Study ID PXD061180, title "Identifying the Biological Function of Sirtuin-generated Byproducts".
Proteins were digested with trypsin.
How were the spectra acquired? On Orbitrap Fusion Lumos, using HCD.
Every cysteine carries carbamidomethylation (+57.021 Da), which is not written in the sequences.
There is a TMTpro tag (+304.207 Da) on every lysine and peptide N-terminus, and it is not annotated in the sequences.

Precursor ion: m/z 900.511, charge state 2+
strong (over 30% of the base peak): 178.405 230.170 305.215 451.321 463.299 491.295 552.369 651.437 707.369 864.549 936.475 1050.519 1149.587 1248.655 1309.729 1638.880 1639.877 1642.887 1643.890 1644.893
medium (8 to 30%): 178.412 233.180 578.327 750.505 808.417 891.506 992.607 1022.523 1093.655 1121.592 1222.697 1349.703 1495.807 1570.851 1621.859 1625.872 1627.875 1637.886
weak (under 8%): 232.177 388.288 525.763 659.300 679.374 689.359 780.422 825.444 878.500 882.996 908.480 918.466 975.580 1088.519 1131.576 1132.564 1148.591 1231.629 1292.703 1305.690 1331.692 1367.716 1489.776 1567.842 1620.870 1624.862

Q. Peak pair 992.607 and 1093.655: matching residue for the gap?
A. Gap 101.048: threonine (T), residue mass 101.048.

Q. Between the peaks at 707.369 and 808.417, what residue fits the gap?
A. The peaks are 101.048 apart, matching threonine (T) with residue mass 101.048.

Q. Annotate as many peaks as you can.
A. 305.22 = cleaved tag; 451.32 = y1; 463.30 = a1; 491.30 = b1; 552.37 = y2; 578.33 = b2; 651.44 = y3; 679.37 = a3; 689.36 = b3-H2O; 707.37 = b3; 750.51 = y4; 780.42 = a4; 808.42 = b4; 864.55 = y5; 891.51 = p-H2O++; 908.48 = a5; 918.47 = b5-H2O; 936.48 = b5; 975.58 = y6-NH3; 992.61 = y6; 1022.52 = a6; 1050.52 = b6; 1093.66 = y7; 1121.59 = a7; 1131.58 = b7-H2O; 1132.56 = b7-NH3; 1149.59 = b7; 1222.70 = y8; 1231.63 = b8-NH3; 1248.66 = b8; 1292.70 = y9-NH3; 1309.73 = y9; 1331.69 = b9-H2O; 1349.70 = b9

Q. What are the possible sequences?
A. {"WSETQNVVTK": 0.99}

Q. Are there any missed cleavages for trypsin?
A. None present.

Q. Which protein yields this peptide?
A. Coiled-coil domain-containing protein 43 (CCDC43, Q96MW1), residues 84 to 93.